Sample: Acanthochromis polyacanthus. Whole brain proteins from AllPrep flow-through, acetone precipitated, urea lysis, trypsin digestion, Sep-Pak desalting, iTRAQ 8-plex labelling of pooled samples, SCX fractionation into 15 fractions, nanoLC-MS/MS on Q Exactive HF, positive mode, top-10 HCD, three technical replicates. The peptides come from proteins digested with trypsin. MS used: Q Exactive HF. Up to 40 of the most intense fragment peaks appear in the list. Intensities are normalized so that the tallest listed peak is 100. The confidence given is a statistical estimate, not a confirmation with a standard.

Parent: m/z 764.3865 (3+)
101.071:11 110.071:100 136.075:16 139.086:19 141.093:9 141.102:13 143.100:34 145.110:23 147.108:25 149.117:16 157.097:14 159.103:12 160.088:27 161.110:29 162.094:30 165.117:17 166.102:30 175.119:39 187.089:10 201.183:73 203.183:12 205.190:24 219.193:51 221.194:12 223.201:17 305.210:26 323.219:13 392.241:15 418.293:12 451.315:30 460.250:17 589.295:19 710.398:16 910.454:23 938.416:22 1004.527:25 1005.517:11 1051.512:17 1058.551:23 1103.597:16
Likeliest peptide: [iTRAQ8plex]-SVGNLNDVHLYADEPTSR
Estimated confidence: probable
PTMs: an iTRAQ 8-plex tag on the N-terminus | Formula: C91[13C]7H155N28[15N]O34 | Theoretical neutral mass: 2290.1496 Da | Error: -5.2 ppm | Matched intensity: 33% | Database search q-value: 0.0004 | Measured neutral mass: 2290.138 Da
Labelled peaks: 110.071 [Imm-H] | 175.119 [y(1)+] | 305.210 [tag ion] | 1004.527 [b(7)+] | 938.416 [y(8)+] | 589.295 [y(5)+] | 460.250 [y(4)+] | 1051.512 [y(9)+] | 1103.597 [b(8)+] | 136.075 [Imm-Y] | 392.241 [b(1)+]